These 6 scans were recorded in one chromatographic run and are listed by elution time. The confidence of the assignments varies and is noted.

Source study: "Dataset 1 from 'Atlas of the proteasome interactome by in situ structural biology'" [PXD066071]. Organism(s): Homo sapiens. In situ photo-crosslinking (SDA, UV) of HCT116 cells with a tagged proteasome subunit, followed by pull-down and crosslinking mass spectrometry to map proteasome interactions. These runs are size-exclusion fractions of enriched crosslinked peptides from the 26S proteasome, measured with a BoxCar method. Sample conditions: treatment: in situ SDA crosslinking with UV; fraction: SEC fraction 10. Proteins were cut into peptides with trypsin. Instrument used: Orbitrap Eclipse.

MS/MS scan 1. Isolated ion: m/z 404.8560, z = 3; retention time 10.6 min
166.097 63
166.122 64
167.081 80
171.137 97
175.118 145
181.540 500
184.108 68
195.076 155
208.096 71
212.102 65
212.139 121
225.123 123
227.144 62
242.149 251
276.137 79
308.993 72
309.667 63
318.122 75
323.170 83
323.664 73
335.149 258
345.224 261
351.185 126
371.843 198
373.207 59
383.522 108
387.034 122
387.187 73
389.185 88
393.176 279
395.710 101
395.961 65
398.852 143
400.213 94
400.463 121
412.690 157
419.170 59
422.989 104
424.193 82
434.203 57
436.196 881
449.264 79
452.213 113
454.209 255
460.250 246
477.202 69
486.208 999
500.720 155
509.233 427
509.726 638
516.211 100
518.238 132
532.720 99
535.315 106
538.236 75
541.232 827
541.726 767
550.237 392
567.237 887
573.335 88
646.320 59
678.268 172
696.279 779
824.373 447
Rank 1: LQM(+15.99)KEMTC(+57.02)R [99%]
Elemental formula: C47H85N15O16S3 | Calculated mass: 1211.5461 Da | Bonds covered: 8 of 8 | Source protein: Proteasome subunit alpha type-3 (PSMA3, P25788) | Protein's organism: Homo sapiens | Observed mass: 1211.546 Da
Matched peaks: 175.118 is y1; 225.123 is b2-NH3; 242.149 is b2; 276.137 is int(M(+15.99)K); 318.122 is y2-NH3; 323.664 is b5++; 335.149 is y2; 383.522 is precursor-CH4SO+++; 389.185 is b3; 398.852 is precursor-H2O+++; 412.690 is y6++; 419.170 is y3-NH3; 436.196 is y3; 454.209 is y7-CH4SO++; 477.202 is y7-H2O++; 486.208 is y7++; 518.238 is y8-CH4SO++; 541.232 is y8-H2O++; 541.726 is y8-NH3++; 550.237 is y8++; 567.237 is y4; 646.320 is b5; 678.268 is y5-H2O; 696.279 is y5; 824.373 is y6

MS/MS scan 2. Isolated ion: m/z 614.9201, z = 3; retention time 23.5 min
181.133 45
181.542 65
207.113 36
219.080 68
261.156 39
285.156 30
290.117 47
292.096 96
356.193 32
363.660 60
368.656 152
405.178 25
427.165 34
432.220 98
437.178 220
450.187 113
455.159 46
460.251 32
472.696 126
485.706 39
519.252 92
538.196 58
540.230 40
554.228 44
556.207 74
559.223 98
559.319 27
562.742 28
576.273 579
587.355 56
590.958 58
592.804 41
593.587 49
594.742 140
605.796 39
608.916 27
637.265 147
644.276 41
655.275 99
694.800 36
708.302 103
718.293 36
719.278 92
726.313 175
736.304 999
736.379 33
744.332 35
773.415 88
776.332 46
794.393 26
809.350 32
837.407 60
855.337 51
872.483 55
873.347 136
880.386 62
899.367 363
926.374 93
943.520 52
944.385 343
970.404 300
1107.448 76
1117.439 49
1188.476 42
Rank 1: SGM(+15.99)YTVAM(+15.99)AYC(+57.02)GSGNNK [99%]
Elemental formula: C74H115N21O28S3 | Calculated mass: 1841.7383 Da | Bonds covered: 12 of 16 | Source protein: 26S proteasome non-ATPase regulatory subunit 1 (PSMD1, Q99460) | Protein's organism: Homo sapiens | Observed mass: 1841.738 Da
Matched peaks: 219.080 is int(AM(+15.99)); 261.156 is y2; 290.117 is int(AM(+15.99)A); 292.096 is b3; 368.656 is y7++; 427.165 is a4; 432.220 is y4; 450.187 is y8++; 455.159 is b4; 485.706 is y9++; 519.252 is y5; 538.196 is b5-H2O; 556.207 is b5; 559.223 is y10++; 562.742 is y11-CH4SO++; 576.273 is y6; 593.587 is precursor-CH4SO+++; 594.742 is y11++; 608.916 is precursor-H2O+++; 637.265 is b6-H2O; 644.276 is y12++; 655.275 is b6; 694.800 is y13++; 708.302 is b7-H2O; 718.293 is y7-H2O; 719.278 is y7-NH3; 726.313 is b7; 736.304 is y7; 744.332 is y14-CH4SO++; 776.332 is y14++; 809.350 is b8-CH4SO; 855.337 is b8-H2O; 873.347 is b8; 880.386 is b9-CH4SO; 899.367 is y8; 926.374 is b9-H2O; 944.385 is b9; 970.404 is y9; 1107.448 is b10; 1117.439 is y10; 1188.476 is y11

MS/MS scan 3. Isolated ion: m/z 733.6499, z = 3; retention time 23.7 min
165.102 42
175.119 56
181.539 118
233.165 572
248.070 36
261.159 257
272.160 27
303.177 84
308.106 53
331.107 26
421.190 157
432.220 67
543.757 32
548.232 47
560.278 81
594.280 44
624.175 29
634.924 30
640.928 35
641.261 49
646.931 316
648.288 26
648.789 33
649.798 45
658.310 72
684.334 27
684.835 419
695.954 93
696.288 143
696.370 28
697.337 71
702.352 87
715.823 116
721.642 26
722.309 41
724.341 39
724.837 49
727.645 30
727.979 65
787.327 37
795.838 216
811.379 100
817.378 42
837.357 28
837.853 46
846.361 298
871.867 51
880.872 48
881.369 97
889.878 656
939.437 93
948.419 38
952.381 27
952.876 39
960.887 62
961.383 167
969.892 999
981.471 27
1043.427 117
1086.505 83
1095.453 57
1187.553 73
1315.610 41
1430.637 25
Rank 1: LFC(+57.02)STC(+57.02)DQTFQNHQEQR [99%]
Elemental formula: C90H135N29O32S2 | Calculated mass: 2197.9269 Da | Bonds covered: 16 of 16 | Source protein: tRNA endonuclease ANKZF1 (ANKZF1, Q9H8Y5) | Protein's organism: Homo sapiens | Observed mass: 2197.928 Da
Matched peaks: 175.119 is y1; 233.165 is a2; 248.070 is int(C(+57.02)S); 261.159 is b2; 303.177 is y2; 308.106 is int(FC(+57.02)); 421.190 is b3; 432.220 is y3; 543.757 is y8++; 560.278 is y4; 594.280 is y9++; 646.931 is y15+++; 649.798 is y10-NH3++; 658.310 is y10++; 695.954 is y16+++; 696.288 is y16+++ isotope; 697.337 is y5; 715.823 is y11++; 727.645 is precursor-H2O+++; 727.979 is precursor-NH3+++; 787.327 is y12-NH3++; 795.838 is y12++; 811.379 is y6; 837.357 is y13-H2O++; 837.853 is y13-NH3++; 846.361 is y13++; 880.872 is y14-H2O++; 881.369 is y14-NH3++; 889.878 is y14++; 939.437 is y7; 960.887 is y15-H2O++; 961.383 is y15-NH3++; 969.892 is y15++; 1043.427 is y16++; 1086.505 is y8; 1187.553 is y9; 1315.610 is y10; 1430.637 is y11

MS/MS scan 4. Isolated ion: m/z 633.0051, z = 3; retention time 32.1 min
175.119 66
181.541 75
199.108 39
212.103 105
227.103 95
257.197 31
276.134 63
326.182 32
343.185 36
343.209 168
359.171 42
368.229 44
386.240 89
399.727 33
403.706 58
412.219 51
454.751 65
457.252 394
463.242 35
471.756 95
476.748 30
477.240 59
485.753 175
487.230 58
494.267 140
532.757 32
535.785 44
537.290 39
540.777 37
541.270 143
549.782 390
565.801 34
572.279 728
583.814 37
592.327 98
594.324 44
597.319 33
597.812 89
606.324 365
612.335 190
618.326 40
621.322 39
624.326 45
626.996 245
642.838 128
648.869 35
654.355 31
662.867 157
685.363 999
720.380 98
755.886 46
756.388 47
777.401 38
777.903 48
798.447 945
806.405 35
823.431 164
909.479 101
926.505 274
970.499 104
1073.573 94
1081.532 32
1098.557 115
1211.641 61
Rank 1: unassigned
Observed mass: 1895.993 Da

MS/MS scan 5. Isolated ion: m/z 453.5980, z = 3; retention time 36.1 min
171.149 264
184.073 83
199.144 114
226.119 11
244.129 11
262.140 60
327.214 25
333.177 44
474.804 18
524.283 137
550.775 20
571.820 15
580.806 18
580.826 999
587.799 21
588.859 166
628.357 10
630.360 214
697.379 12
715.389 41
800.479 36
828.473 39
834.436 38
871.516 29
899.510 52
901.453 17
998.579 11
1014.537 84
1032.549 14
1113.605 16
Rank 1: no confident match
Observed mass: 1357.772 Da

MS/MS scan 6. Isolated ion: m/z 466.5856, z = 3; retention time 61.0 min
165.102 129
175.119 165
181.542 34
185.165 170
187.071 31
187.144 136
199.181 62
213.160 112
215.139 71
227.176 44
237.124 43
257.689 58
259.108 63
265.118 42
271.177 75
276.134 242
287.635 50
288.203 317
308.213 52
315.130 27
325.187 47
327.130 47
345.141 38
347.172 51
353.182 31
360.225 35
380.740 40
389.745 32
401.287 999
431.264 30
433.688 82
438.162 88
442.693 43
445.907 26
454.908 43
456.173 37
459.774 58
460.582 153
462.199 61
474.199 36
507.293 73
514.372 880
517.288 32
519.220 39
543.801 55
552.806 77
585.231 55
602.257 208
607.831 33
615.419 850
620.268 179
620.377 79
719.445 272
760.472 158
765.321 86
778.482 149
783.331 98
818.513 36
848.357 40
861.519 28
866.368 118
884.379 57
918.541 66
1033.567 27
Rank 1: FQADGTYTLIIR [99%]
Elemental formula: C64H100N16O19 | Calculated mass: 1396.7351 Da | Bonds covered: 10 of 11 | Source protein: 26S proteasome non-ATPase regulatory subunit 3 (PSMD3, O43242) | Protein's organism: Homo sapiens | Observed mass: 1396.735 Da
Matched peaks: 175.119 is y1; 187.071 is int(AD); 187.144 is int(TL-CO); 199.181 is int(LI-CO); 215.139 is int(TL); 227.176 is int(LI); 237.124 is int(TY-CO); 257.689 is y4++; 259.108 is b2-NH3; 265.118 is int(TY); 271.177 is y2-NH3; 276.134 is b2; 288.203 is y2; 308.213 is y5++; 315.130 is int(QAD); 345.141 is int(ADGT); 347.172 is b3; 380.740 is y6-H2O++; 389.745 is y6++; 401.287 is y3; 431.264 is y7-H2O++; 459.774 is y8-H2O++; 460.582 is precursor-H2O+++; 462.199 is b4; 514.372 is y4; 517.288 is y9-H2O++; 519.220 is b5; 552.806 is y10-H2O++; 602.257 is b6-H2O; 615.419 is y5; 620.268 is b6; 760.472 is y6-H2O; 765.321 is b7-H2O; 778.482 is y6; 783.331 is b7; 861.519 is y7-H2O; 866.368 is b8-H2O; 884.379 is b8; 918.541 is y8-H2O; 1033.567 is y9-H2O